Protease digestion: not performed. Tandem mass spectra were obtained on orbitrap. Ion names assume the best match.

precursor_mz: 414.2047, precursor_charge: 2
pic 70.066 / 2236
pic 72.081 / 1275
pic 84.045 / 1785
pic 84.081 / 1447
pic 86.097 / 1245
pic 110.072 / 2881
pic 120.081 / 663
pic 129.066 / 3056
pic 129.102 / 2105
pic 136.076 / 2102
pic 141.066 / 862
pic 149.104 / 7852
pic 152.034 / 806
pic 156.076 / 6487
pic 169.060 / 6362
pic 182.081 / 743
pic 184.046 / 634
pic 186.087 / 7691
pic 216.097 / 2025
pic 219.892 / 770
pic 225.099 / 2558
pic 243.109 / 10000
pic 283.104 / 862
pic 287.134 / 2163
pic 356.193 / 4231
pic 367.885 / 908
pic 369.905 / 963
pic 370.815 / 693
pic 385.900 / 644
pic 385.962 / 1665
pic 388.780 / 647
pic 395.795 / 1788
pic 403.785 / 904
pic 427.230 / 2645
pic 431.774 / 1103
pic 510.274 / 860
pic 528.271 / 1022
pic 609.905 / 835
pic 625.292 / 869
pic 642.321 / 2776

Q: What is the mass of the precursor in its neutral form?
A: 826.395 Da; that is (m/z − 1.00728) times 2.

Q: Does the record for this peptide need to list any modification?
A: Nope.

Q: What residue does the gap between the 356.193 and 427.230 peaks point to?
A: The gap is 71.037, which matches alanine (A), residue mass 71.037.

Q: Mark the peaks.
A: Q-NH3 immonium 84.045; L/I immonium 86.097; H immonium 110.072; y1 156.076; b2-NH3 169.060; b2 186.087; internal-NT 216.097; y2-H2O 225.099; y2 243.109; b3-NH3 283.104; internal-NTA 287.134; y3 356.193; y4 427.230; y6-NH3 625.292; y6 642.321

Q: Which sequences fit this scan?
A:
1. GQNTAISH (prob. 99%)

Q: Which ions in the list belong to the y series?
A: y1, y2, y3, y4 and y6.

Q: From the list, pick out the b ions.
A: b2.

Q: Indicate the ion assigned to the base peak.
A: The ion y2 accounts for m/z 243.109: the last 2 residues (SH), charge 1+.